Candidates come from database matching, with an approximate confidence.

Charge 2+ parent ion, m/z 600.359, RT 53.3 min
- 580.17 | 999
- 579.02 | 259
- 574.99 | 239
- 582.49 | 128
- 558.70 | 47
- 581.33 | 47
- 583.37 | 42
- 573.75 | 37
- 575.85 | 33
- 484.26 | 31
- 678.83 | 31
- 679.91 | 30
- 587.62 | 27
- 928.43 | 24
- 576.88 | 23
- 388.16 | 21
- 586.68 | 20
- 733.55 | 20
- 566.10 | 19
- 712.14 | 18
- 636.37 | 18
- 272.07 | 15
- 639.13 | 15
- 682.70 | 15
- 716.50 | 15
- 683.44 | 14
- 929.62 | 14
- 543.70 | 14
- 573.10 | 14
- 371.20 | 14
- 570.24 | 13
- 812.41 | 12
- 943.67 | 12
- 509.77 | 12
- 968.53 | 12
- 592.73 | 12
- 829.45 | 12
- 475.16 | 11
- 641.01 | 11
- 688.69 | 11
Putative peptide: [Carbamidomethyl]-TLVLIGASGVGR
Match confidence: 0.40
Fragment matches: y4 = 388.16, b4 = 484.26, y10 = 928.43, y10 isotope = 929.62, b10 = 968.53

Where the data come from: The proteins were cleaved with trypsin. Spectra were acquired by CID fragmentation. Fragments were measured at unit resolution, so match them within 0.5 m/z.